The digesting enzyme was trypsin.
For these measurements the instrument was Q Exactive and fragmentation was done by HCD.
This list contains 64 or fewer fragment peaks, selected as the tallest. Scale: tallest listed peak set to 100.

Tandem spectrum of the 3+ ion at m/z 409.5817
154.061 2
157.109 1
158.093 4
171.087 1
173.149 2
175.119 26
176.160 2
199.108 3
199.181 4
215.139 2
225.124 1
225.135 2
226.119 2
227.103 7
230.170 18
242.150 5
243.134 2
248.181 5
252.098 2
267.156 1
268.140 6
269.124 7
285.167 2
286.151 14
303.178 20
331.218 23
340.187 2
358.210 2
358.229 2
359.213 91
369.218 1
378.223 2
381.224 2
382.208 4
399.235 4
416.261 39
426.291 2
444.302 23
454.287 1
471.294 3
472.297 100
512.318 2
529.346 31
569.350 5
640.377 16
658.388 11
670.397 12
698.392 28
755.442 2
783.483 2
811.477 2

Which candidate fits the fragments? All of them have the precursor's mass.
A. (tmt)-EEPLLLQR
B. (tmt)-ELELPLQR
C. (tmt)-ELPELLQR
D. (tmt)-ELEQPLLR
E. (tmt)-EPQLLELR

C.

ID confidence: 99%
Labelled peaks:
- 157.109: y1-H2O
- 158.093: y1-NH3
- 175.119: y1
- 199.108: internal-PE-CO
- 215.139: internal-EL-CO
- 225.124: internal-EL-H2O
- 227.103: internal-PE
- 230.170: cleaved tag
- 242.150: internal-LQ
- 243.134: internal-EL
- 285.167: y2-H2O
- 286.151: y2-NH3
- 303.178: y2
- 331.218: a1
- 340.187: internal-LPE
- 359.213: b1
- 369.218: y6-H2O^2+
- 378.223: y6^2+
- 399.235: y3-NH3
- 416.261: y3
- 444.302: a2
- 454.287: b2-H2O
- 472.297: b2
- 512.318: y4-NH3
- 529.346: y4
- 569.350: b3
- 640.377: y5-H2O
- 658.388: y5
- 670.397: a4
- 698.392: b4
- 755.442: y6
- 783.483: a5
- 811.477: b5